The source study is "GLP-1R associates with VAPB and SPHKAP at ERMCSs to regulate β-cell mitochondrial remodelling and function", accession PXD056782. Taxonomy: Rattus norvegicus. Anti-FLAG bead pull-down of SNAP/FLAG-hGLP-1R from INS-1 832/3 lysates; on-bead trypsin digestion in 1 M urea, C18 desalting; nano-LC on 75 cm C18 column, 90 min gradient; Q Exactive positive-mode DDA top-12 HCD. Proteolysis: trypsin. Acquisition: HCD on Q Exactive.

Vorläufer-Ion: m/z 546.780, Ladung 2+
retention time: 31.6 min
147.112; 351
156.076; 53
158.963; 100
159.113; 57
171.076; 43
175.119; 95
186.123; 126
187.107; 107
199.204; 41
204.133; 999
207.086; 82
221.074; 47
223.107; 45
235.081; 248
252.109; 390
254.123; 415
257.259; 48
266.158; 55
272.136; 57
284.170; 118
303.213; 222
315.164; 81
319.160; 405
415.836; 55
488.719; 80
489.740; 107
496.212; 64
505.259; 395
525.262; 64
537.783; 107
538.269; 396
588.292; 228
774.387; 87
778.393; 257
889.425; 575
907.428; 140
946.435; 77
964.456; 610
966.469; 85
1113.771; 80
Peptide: KGESSVSVDGK (firm, 99%)
Modifications: none
Chemical formula: C44H77N13O19
Explained intensity: 64%
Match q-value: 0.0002
Source protein: AP-3 complex subunit delta-1 (Ap3d1, F7F0K5)
Taxon: Rattus norvegicus
Identified fragments:
147.112; 351 "y1"
156.076; 53 "n/a"
158.963; 100 "n/a"
159.113; 57 "n/a"
171.076; 43 "n/a"
175.119; 95 "n/a"
186.123; 126 "b2"
187.107; 107 "y2-NH3"
199.204; 41 "n/a"
204.133; 999 "y2"
207.086; 82 "n/a"
221.074; 47 "n/a"
223.107; 45 "n/a"
235.081; 248 "n/a"
252.109; 390 "n/a"
254.123; 415 "n/a"
257.259; 48 "n/a"
266.158; 55 "n/a"
272.136; 57 "n/a"
284.170; 118 "n/a"
303.213; 222 "n/a"
315.164; 81 "b3"
319.160; 405 "y3"
415.836; 55 "n/a"
488.719; 80 "n/a"
489.740; 107 "n/a"
496.212; 64 "n/a"
505.259; 395 "y5"
525.262; 64 "n/a"
537.783; 107 "n/a"
538.269; 396 "precursor-NH3++"
588.292; 228 "b6"
774.387; 87 "b8"
778.393; 257 "y8"
889.425; 575 "b9"
907.428; 140 "y9"
946.435; 77 "b10"
964.456; 610 "y10"
966.469; 85 "n/a"
1113.771; 80 "n/a"